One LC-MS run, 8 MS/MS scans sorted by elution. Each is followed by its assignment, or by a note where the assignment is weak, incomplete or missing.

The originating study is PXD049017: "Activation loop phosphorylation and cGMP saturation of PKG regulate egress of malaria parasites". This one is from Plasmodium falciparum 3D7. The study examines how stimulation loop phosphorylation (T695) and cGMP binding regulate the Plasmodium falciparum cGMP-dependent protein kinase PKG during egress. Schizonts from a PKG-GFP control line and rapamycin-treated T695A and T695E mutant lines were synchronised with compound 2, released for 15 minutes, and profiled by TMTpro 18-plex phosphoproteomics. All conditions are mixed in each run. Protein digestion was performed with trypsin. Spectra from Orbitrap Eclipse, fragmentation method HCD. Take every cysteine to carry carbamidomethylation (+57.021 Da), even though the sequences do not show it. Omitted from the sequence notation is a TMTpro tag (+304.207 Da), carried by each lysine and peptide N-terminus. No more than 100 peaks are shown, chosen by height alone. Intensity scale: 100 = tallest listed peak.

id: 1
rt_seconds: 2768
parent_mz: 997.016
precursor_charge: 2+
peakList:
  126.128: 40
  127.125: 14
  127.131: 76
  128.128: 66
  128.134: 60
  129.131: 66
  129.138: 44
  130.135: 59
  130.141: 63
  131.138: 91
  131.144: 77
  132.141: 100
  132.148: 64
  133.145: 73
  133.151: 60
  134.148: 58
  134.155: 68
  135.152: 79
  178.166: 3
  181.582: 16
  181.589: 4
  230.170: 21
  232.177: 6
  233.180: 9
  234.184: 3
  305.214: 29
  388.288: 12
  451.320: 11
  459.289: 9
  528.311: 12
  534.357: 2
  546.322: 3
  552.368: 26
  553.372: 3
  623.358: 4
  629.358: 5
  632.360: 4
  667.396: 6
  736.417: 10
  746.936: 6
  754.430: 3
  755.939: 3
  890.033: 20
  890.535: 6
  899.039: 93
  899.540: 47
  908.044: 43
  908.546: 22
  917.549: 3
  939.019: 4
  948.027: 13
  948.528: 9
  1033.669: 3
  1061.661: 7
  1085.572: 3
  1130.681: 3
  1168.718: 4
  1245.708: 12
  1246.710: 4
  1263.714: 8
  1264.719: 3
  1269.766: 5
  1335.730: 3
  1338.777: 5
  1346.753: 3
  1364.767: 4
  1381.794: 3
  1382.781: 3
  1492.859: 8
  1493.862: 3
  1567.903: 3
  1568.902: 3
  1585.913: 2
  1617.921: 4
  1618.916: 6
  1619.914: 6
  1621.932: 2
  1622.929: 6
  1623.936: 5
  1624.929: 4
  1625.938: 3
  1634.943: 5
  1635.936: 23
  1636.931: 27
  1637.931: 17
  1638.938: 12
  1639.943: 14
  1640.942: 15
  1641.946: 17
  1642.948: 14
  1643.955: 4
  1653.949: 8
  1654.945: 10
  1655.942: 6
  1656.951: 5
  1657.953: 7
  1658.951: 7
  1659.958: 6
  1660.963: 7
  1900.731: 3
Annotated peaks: [(451.32, "y1+ +K"), (552.37, "y2+ +T"), (667.40, "y3+ +D"), (459.29, "b2+ +PG"), (534.36, "y2-H2O+"), (736.42, "y4-H3PO4+"), (1168.72, "y5-H3PO4+"), (1269.77, "y6-H3PO4+"), (528.31, "b3-H3PO4+"), (629.36, "b4-H3PO4+"), (1061.66, "b5-H3PO4+"), (948.03, "precursor-H3PO4++"), (305.21, "whole tag"), (126.13, "reporter ion"), (127.13, "reporter ion"), (127.13, "reporter ion"), (128.13, "reporter ion"), (128.13, "reporter ion"), (129.13, "reporter ion"), (129.14, "reporter ion"), (130.14, "reporter ion"), (130.14, "reporter ion"), (131.14, "reporter ion"), (131.14, "reporter ion"), (132.14, "reporter ion"), (132.15, "reporter ion"), (133.15, "reporter ion"), (133.15, "reporter ion"), (134.15, "reporter ion"), (134.16, "reporter ion"), (135.15, "reporter ion"), (553.37, "y2+ iso1"), (948.53, "precursor-H3PO4++ iso1")]
Leading candidate: PGS(+79.97)TKS(+79.97)DTK - 90%; PGST(+79.97)KS(+79.97)DTK - 5%
Localization is not certain.
Monoisotopic mass: 1992.0152 Da | Protein: DNA/RNA-binding protein ALBA2 (ALBA2, Q8IDN4)

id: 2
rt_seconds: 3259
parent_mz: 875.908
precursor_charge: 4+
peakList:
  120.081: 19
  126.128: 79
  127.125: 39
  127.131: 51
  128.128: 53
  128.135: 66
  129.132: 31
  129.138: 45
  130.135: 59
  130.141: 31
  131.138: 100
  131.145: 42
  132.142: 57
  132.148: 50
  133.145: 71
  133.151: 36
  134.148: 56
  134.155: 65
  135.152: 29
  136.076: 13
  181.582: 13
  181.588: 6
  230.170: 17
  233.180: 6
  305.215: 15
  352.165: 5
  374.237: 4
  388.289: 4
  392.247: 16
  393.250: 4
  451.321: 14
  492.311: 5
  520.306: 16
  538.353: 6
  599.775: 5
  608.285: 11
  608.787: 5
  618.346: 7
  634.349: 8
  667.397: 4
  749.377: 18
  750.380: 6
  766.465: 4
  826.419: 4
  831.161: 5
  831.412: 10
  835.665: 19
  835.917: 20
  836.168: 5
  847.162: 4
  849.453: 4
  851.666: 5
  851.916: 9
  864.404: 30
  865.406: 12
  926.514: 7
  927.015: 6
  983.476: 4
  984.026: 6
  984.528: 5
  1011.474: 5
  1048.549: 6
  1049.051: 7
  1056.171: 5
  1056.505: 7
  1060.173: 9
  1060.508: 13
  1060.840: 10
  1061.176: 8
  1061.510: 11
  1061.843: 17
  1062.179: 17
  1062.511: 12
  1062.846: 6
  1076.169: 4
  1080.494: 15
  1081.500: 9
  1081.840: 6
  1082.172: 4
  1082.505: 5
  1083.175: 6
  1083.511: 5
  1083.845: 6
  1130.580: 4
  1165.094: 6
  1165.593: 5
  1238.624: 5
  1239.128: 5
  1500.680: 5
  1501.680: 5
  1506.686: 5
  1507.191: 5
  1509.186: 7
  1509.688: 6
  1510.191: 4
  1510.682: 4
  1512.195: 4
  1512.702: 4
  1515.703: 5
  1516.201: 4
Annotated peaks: [(451.32, "y1+ +K"), (392.25, "b1+ +S"), (520.31, "b2+ +Q"), (634.35, "b3+ +N"), (749.38, "b4+ +D"), (864.40, "b5+ +D"), (1011.47, "b6+ +F"), (1080.49, "b7-H3PO4+"), (492.31, "a2+"), (983.48, "a6+"), (120.08, "F immonium"), (136.08, "Y immonium"), (305.22, "whole tag"), (126.13, "reporter ion"), (127.13, "reporter ion"), (127.13, "reporter ion"), (128.13, "reporter ion"), (128.14, "reporter ion"), (129.13, "reporter ion"), (129.14, "reporter ion"), (130.14, "reporter ion"), (130.14, "reporter ion"), (131.14, "reporter ion"), (131.15, "reporter ion"), (132.14, "reporter ion"), (132.15, "reporter ion"), (133.15, "reporter ion"), (133.15, "reporter ion"), (134.15, "reporter ion"), (134.16, "reporter ion"), (135.15, "reporter ion"), (393.25, "b1+ iso1"), (750.38, "b4+ iso1"), (865.41, "b5+ iso1"), (1081.50, "b7-H3PO4+ iso1"), (1082.51, "b7-H3PO4+ iso2"), (1083.51, "b7-H3PO4+ iso3")]
Leading candidate: SQNDDFS(+79.97)YEDEEEM(+15.99)NRNNKK - 99%
Monoisotopic mass: 3499.6021 Da | Protein: Uncharacterized protein (PF3D7_0307700, O97255)

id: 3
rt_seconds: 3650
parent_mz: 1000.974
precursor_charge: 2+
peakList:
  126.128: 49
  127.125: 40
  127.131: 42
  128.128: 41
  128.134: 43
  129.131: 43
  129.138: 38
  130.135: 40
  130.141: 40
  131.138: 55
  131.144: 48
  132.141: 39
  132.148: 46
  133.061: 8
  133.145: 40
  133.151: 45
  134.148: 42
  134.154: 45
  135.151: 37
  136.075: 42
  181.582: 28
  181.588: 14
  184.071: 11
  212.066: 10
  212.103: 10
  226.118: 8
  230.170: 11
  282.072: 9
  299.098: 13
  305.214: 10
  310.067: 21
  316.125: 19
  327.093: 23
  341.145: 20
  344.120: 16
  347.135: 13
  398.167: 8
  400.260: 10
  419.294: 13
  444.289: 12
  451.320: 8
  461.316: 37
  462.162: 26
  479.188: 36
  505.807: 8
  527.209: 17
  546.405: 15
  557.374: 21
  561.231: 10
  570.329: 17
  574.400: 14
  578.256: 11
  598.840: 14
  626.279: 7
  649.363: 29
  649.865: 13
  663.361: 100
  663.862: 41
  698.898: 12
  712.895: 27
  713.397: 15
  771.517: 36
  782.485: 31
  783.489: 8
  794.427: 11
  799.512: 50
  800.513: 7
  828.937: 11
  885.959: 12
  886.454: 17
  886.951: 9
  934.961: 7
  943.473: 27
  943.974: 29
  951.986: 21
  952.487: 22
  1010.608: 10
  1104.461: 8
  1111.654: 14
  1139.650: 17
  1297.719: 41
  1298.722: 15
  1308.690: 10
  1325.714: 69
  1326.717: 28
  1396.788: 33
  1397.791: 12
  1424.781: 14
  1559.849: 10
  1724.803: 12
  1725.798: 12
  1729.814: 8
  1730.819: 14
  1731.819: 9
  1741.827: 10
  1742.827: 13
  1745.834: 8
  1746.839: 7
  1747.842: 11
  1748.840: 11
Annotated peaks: [(461.32, "b1+ +R"), (574.40, "b2+ +L"), (799.51, "b4+ +PQ"), (1010.61, "b6+ +PN"), (1139.65, "b7+ +E"), (570.33, "b7++"), (598.84, "b8++ +G"), (1325.71, "b9+ +E"), (663.36, "b9++"), (1424.78, "b10+ +V"), (712.90, "b10++"), (794.43, "b11++ +Y"), (316.13, "y3-H3PO4+"), (479.19, "y4-H3PO4+"), (578.26, "y5-H3PO4+"), (1104.46, "y10-H3PO4+"), (557.37, "b2-NH3+"), (782.49, "b4-NH3+"), (1308.69, "b9-NH3+"), (828.94, "b12-H3PO4++"), (885.96, "b13-H3PO4++"), (546.41, "a2+"), (771.52, "a4+"), (1111.65, "a7+"), (1297.72, "a9+"), (1396.79, "a10+"), (951.99, "precursor-H3PO4++"), (212.10, "internal PN"), (226.12, "internal PQ"), (341.15, "internal PNE"), (398.17, "internal PNEG"), (527.21, "internal PNEGE"), (626.28, "internal PNEGEV"), (136.08, "Y immonium"), (305.21, "whole tag"), (126.13, "reporter ion"), (127.13, "reporter ion"), (127.13, "reporter ion"), (128.13, "reporter ion"), (128.13, "reporter ion"), (129.13, "reporter ion"), (129.14, "reporter ion"), (130.14, "reporter ion"), (130.14, "reporter ion"), (131.14, "reporter ion"), (131.14, "reporter ion"), (132.14, "reporter ion"), (132.15, "reporter ion"), (133.15, "reporter ion"), (133.15, "reporter ion"), (134.15, "reporter ion"), (134.15, "reporter ion"), (135.15, "reporter ion"), (663.86, "b9++ iso1"), (713.40, "b10++ iso1"), (783.49, "b4-NH3+ iso1"), (800.51, "b4+ iso1"), (886.45, "b13-H3PO4++ iso1"), (886.95, "b13-H3PO4++ iso2"), (952.49, "precursor-H3PO4++ iso1"), (1298.72, "a9+ iso1"), (1326.72, "b9+ iso1"), (1397.79, "a10+ iso1")]
Leading candidate: RLPQPNEGEVYS(+79.97)NN - 99%
Monoisotopic mass: 1999.9325 Da | Protein: Ubiquitin-conjugating enzyme E2, putative (PF3D7_0305700, O97241)

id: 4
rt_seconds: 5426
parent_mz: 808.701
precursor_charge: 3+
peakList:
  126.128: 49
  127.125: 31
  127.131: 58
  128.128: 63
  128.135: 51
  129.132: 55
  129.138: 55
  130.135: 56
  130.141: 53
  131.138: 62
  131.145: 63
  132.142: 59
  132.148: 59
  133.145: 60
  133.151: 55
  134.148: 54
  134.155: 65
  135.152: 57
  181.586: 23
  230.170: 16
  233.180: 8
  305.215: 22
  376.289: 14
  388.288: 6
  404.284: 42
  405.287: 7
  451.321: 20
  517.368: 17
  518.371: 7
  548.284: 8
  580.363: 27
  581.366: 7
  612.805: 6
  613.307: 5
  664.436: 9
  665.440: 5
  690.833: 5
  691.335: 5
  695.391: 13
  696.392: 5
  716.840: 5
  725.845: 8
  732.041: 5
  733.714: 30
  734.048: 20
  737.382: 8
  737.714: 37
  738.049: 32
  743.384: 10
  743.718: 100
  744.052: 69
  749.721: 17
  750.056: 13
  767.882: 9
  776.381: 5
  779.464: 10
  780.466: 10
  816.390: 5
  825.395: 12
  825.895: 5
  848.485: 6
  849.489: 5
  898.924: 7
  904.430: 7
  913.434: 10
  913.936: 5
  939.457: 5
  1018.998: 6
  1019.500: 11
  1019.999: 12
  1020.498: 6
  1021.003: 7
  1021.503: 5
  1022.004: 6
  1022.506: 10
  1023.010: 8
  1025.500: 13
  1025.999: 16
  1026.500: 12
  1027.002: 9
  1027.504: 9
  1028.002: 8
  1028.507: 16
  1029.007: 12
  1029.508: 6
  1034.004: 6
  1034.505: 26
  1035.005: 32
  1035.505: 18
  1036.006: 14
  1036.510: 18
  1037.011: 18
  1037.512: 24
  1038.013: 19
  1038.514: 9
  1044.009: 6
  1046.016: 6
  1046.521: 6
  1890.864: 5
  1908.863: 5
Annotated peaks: [(451.32, "y1+ +K"), (580.36, "y2+ +E"), (695.39, "y3+ +D"), (939.46, "y5+ +ED"), (548.28, "y6++ +R"), (612.81, "y7++ +E"), (404.28, "b1+ +V"), (517.37, "b2+ +L"), (664.44, "b3+ +F"), (779.46, "b4+ +D"), (690.83, "y9-H3PO4++"), (848.49, "b5-H3PO4+"), (376.29, "a1+"), (305.22, "whole tag"), (126.13, "reporter ion"), (127.13, "reporter ion"), (127.13, "reporter ion"), (128.13, "reporter ion"), (128.14, "reporter ion"), (129.13, "reporter ion"), (129.14, "reporter ion"), (130.14, "reporter ion"), (130.14, "reporter ion"), (131.14, "reporter ion"), (131.15, "reporter ion"), (132.14, "reporter ion"), (132.15, "reporter ion"), (133.15, "reporter ion"), (133.15, "reporter ion"), (134.15, "reporter ion"), (134.16, "reporter ion"), (135.15, "reporter ion"), (405.29, "b1+ iso1"), (518.37, "b2+ iso1"), (581.37, "y2+ iso1"), (613.31, "y7++ iso1"), (665.44, "b3+ iso1"), (691.34, "y9-H3PO4++ iso1"), (696.39, "y3+ iso1"), (780.47, "b4+ iso1"), (849.49, "b5-H3PO4+ iso1")]
Leading candidate: VLFDS(+79.97)SS(+79.97)EREDDEK - 65%; VLFDS(+79.97)S(+79.97)SEREDDEK - 35%
Localization is not certain.
Protein: ATP-dependent RNA helicase DDX60, putative (PF3D7_0903400, Q8I3B4)

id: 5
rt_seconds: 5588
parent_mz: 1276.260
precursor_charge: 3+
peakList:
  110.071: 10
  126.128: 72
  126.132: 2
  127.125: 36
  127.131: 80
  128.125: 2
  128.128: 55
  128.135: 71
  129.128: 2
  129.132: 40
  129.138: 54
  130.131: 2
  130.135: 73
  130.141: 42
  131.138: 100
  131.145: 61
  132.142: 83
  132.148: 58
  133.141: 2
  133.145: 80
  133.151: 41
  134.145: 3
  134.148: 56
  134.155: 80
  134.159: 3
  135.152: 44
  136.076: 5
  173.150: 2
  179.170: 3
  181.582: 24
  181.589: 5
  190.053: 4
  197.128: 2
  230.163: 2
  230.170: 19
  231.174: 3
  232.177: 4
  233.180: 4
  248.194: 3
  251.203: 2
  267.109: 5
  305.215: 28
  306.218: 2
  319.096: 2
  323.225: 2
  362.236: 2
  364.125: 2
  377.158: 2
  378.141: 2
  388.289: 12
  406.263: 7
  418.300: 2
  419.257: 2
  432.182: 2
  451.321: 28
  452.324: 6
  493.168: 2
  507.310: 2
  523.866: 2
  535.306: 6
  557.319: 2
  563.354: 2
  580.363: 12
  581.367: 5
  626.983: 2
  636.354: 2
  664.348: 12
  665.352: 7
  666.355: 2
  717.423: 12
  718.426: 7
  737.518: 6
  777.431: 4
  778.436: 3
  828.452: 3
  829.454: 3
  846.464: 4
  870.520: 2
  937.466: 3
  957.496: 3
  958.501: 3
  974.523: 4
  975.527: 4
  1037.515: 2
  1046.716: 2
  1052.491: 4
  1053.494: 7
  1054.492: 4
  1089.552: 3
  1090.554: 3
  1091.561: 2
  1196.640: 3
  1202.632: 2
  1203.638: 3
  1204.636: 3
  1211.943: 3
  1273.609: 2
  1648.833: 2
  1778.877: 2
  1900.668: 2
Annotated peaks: [(451.32, "y1+ +K"), (580.36, "y2+ +E"), (717.42, "y3+ +H"), (846.46, "y4+ +E"), (974.52, "y5+ +Q"), (1089.55, "y6+ +D"), (1202.63, "y7+ +I"), (1778.88, "y12+"), (406.26, "b1+ +T"), (535.31, "b2+ +E"), (664.35, "b3+ +E"), (777.43, "b4+ +I"), (937.47, "b5+ +C"), (1052.49, "b6+ +D"), (828.45, "y4-H2O+"), (957.50, "y5-NH3+"), (507.31, "a2+"), (636.35, "a3+"), (110.07, "H immonium"), (305.22, "whole tag"), (126.13, "reporter ion"), (126.13, "reporter ion"), (127.13, "reporter ion"), (127.13, "reporter ion"), (128.13, "reporter ion"), (128.13, "reporter ion"), (128.14, "reporter ion"), (129.13, "reporter ion"), (129.13, "reporter ion"), (129.14, "reporter ion"), (130.13, "reporter ion"), (130.14, "reporter ion"), (130.14, "reporter ion"), (131.14, "reporter ion"), (131.15, "reporter ion"), (132.14, "reporter ion"), (132.15, "reporter ion"), (133.14, "reporter ion"), (133.15, "reporter ion"), (133.15, "reporter ion"), (134.15, "reporter ion"), (134.15, "reporter ion"), (134.16, "reporter ion"), (134.16, "reporter ion"), (135.15, "reporter ion"), (306.22, "whole tag iso1"), (452.32, "y1+ iso1"), (581.37, "y2+ iso1"), (665.35, "b3+ iso1"), (666.36, "b3+ iso2"), (718.43, "y3+ iso1"), (778.44, "b4+ iso1"), (829.45, "y4-H2O+ iso1"), (958.50, "y5-NH3+ iso1"), (975.53, "y5+ iso1"), (1090.55, "y6+ iso1"), (1091.56, "y6+ iso2"), (1203.64, "y7+ iso1"), (1204.64, "y7+ iso2")]
Leading candidate: TEEICDT(+79.97)TKS(+79.97)DNSFLDIDQEHEK - 35%; TEEICDT(+79.97)T(+79.97)KSDNSFLDIDQEHEK - 25%; TEEICDTT(+79.97)KS(+79.97)DNSFLDIDQEHEK - 15%; TEEICDTTKS(+79.97)DNS(+79.97)FLDIDQEHEK - 10%
Localization is not certain.
Protein: Uncharacterized protein (PF3D7_0507800, Q8I425)

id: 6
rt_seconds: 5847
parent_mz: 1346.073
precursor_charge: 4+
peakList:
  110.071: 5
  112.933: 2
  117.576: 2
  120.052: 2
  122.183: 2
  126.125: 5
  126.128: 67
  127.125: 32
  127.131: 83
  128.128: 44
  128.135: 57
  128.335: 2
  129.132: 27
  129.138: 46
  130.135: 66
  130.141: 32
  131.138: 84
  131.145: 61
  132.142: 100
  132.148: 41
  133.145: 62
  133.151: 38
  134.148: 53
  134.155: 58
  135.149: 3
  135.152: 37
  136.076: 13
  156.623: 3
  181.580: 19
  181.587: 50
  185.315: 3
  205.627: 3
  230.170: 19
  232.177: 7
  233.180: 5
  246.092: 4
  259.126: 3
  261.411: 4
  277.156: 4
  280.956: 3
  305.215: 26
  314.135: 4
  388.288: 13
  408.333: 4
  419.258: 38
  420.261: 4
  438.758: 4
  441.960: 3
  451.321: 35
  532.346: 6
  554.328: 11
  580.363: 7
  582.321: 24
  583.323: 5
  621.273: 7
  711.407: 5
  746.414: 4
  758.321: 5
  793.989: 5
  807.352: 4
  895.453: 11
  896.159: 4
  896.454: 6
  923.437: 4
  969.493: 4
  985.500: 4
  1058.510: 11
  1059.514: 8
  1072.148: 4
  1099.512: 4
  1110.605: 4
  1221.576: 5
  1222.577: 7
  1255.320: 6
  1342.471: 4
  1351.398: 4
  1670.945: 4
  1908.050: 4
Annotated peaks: [(451.32, "y1+ +K"), (580.36, "y2+ +E"), (711.41, "y3+ +M"), (419.26, "b1+ +N"), (582.32, "b2+ +Y"), (895.45, "b5+ +PSE"), (1058.51, "b6+ +Y"), (1221.58, "b7+ +Y"), (554.33, "a2+"), (314.14, "internal PSE"), (621.27, "internal PDRHD"), (110.07, "H immonium"), (136.08, "Y immonium"), (305.22, "whole tag"), (126.13, "reporter ion"), (126.13, "reporter ion"), (127.13, "reporter ion"), (127.13, "reporter ion"), (128.13, "reporter ion"), (128.14, "reporter ion"), (129.13, "reporter ion"), (129.14, "reporter ion"), (130.14, "reporter ion"), (130.14, "reporter ion"), (131.14, "reporter ion"), (131.15, "reporter ion"), (132.14, "reporter ion"), (132.15, "reporter ion"), (133.15, "reporter ion"), (133.15, "reporter ion"), (134.15, "reporter ion"), (134.16, "reporter ion"), (135.15, "reporter ion"), (135.15, "reporter ion"), (420.26, "b1+ iso1"), (583.32, "b2+ iso1"), (896.45, "b5+ iso1"), (1059.51, "b6+ iso1"), (1222.58, "b7+ iso1")]
Leading candidate: NYPSEYYPNM(+15.99)DNT(+79.97)PDRHDAYDGYRGDLYLNSQYS(+79.97)DMEK - 15%; NYPSEYYPNM(+15.99)DNT(+79.97)PDRHDAYDGYRGDLYLNS(+79.97)QYSDMEK - 10%; NYPSEYYPNM(+15.99)DNTPDRHDAYDGYRGDLYLNS(+79.97)QYS(+79.97)DMEK - 5%
Localization is not certain.

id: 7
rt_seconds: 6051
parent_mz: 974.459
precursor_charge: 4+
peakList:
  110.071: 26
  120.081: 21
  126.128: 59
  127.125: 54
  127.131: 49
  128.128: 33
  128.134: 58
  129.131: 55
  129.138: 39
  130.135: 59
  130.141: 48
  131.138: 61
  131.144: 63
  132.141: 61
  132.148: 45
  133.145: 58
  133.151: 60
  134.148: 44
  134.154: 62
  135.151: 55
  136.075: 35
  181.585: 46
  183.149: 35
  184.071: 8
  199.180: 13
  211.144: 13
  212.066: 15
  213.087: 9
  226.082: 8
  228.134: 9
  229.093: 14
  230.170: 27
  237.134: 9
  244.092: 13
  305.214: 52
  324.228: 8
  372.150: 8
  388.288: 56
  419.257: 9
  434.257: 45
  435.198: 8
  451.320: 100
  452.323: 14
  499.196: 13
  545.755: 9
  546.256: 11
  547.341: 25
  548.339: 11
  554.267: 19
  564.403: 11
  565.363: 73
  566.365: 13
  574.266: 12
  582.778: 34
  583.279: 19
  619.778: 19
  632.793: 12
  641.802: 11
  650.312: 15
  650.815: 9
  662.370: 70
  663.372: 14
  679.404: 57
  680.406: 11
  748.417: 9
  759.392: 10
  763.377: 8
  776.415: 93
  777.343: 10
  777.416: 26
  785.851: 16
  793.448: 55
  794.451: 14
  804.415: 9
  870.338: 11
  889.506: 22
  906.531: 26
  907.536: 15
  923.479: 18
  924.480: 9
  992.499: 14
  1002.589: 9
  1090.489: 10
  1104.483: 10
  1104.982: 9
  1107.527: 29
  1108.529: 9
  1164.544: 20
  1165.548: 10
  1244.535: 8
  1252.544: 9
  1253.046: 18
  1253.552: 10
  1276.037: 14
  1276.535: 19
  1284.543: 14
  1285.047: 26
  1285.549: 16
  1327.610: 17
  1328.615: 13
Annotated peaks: [(451.32, "y1+ +K"), (565.36, "y2+ +N"), (679.40, "y3+ +N"), (793.45, "y4+ +N"), (906.53, "y5+ +L"), (434.26, "b1+ +E"), (547.34, "b2+ +L"), (662.37, "b3+ +D"), (776.42, "b4+ +N"), (923.48, "b5+ +F"), (1090.49, "b6+ +S(+79.97)"), (1276.04, "b18++"), (889.51, "y5-NH3+"), (1002.59, "y6-NH3+"), (759.39, "b4-NH3+"), (992.50, "b6-H3PO4+"), (1107.53, "b7-H3PO4+"), (1164.54, "b8-H3PO4+"), (1327.61, "b9-H3PO4+"), (1284.54, "b19-H3PO4++"), (748.42, "a4+"), (183.15, "internal PI-CO"), (211.14, "internal PI"), (213.09, "internal DP"), (226.08, "internal NE-H2O"), (228.13, "internal LN"), (229.09, "internal NN"), (237.13, "internal HV"), (244.09, "internal NE"), (324.23, "internal PIL"), (372.15, "internal NEQ"), (499.20, "internal HVM(+15.99)D"), (110.07, "H immonium"), (120.08, "F immonium"), (136.08, "Y immonium"), (305.21, "whole tag"), (126.13, "reporter ion"), (127.13, "reporter ion"), (127.13, "reporter ion"), (128.13, "reporter ion"), (128.13, "reporter ion"), (129.13, "reporter ion"), (129.14, "reporter ion"), (130.14, "reporter ion"), (130.14, "reporter ion"), (131.14, "reporter ion"), (131.14, "reporter ion"), (132.14, "reporter ion"), (132.15, "reporter ion"), (133.15, "reporter ion"), (133.15, "reporter ion"), (134.15, "reporter ion"), (134.15, "reporter ion"), (135.15, "reporter ion"), (452.32, "y1+ iso1"), (548.34, "b2+ iso1"), (566.37, "y2+ iso1"), (663.37, "b3+ iso1"), (680.41, "y3+ iso1"), (777.42, "b4+ iso1"), (794.45, "y4+ iso1"), (907.54, "y5+ iso1"), (924.48, "b5+ iso1"), (1108.53, "b7-H3PO4+ iso1"), (1165.55, "b8-H3PO4+ iso1"), (1276.54, "b18++ iso1"), (1285.05, "b19-H3PO4++ iso1"), (1285.55, "b19-H3PO4++ iso2"), (1328.62, "b9-H3PO4+ iso1")]
Leading candidate: ELDNFS(+79.97)DGYNEQNEQHVM(+15.99)DPILLNNNK - 99%
Monoisotopic mass: 3893.8065 Da | Protein: Repetitive organellar protein (ROPE, O96133)

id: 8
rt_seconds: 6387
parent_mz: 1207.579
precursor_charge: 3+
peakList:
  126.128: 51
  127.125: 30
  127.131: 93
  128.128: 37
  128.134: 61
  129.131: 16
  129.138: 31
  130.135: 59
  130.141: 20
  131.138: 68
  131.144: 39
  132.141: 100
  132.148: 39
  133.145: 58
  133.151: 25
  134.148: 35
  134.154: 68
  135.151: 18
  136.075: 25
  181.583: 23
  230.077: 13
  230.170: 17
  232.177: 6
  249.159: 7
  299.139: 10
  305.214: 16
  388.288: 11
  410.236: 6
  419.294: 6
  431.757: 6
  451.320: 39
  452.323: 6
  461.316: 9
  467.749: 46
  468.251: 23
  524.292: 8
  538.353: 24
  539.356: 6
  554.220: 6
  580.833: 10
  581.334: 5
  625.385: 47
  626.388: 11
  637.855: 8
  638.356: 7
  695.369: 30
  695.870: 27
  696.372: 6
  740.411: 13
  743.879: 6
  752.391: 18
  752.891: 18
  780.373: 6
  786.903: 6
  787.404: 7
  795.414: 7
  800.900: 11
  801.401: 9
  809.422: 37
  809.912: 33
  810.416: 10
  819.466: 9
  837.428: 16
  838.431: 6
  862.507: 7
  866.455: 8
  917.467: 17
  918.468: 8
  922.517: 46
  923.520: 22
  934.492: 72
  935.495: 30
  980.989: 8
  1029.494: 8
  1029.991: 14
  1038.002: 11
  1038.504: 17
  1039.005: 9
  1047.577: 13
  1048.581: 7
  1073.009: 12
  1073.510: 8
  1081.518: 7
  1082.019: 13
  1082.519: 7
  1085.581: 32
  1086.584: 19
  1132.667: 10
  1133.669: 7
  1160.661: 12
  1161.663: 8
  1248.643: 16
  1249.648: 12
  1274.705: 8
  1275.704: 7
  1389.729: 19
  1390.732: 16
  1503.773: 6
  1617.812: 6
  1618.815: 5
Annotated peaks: [(451.32, "y1+ +K"), (538.35, "y2+ +S"), (625.39, "y3+ +S"), (740.41, "y4+ +D"), (461.32, "b1+ +R"), (819.47, "b4+ +QTE"), (410.24, "b4++"), (934.49, "b5+ +D"), (467.75, "b5++"), (1047.58, "b6+ +I"), (524.29, "b6++"), (1160.66, "b7+ +L"), (580.83, "b7++"), (1274.71, "b8+ +N"), (637.86, "b8++"), (1389.73, "b9+ +D"), (695.37, "b9++"), (1503.77, "b10+ +N"), (752.39, "b10++"), (1617.81, "b11+ +N"), (1038.00, "b15++"), (1081.52, "b16++ +S"), (922.52, "y6-H3PO4+"), (1085.58, "y7-H3PO4+"), (1248.64, "y8-H3PO4+"), (917.47, "b5-NH3+"), (743.88, "b10-NH3++"), (800.90, "b11-NH3++"), (1029.49, "b15-NH3++"), (1073.01, "b16-NH3++"), (1132.67, "a7+"), (230.08, "internal ND"), (136.08, "Y immonium"), (305.21, "whole tag"), (126.13, "reporter ion"), (127.13, "reporter ion"), (127.13, "reporter ion"), (128.13, "reporter ion"), (128.13, "reporter ion"), (129.13, "reporter ion"), (129.14, "reporter ion"), (130.14, "reporter ion"), (130.14, "reporter ion"), (131.14, "reporter ion"), (131.14, "reporter ion"), (132.14, "reporter ion"), (132.15, "reporter ion"), (133.15, "reporter ion"), (133.15, "reporter ion"), (134.15, "reporter ion"), (134.15, "reporter ion"), (135.15, "reporter ion"), (452.32, "y1+ iso1"), (468.25, "b5++ iso1"), (539.36, "y2+ iso1"), (581.33, "b7++ iso1"), (626.39, "y3+ iso1"), (638.36, "b8++ iso1"), (695.87, "b9++ iso1"), (696.37, "b9++ iso2"), (752.89, "b10++ iso1"), (801.40, "b11-NH3++ iso1"), (918.47, "b5-NH3+ iso1"), (923.52, "y6-H3PO4+ iso1"), (935.50, "b5+ iso1"), (1029.99, "b15-NH3++ iso1"), (1038.50, "b15++ iso1"), (1039.01, "b15++ iso2"), (1048.58, "b6+ iso1"), (1073.51, "b16-NH3++ iso1"), (1082.02, "b16++ iso1"), (1082.52, "b16++ iso2"), (1086.58, "y7-H3PO4+ iso1"), (1133.67, "a7+ iso1"), (1161.66, "b7+ iso1"), (1249.65, "y8-H3PO4+ iso1"), (1275.70, "b8+ iso1"), (1390.73, "b9+ iso1"), (1618.82, "b11+ iso1")]
Leading candidate: RQTEDILNDNNINDDSLYYLS(+79.97)DSSK - 99%
Monoisotopic mass: 3619.7176 Da | Protein: Erythrocyte membrane protein pfemp3 (PF3D7_1133200, Q8II32)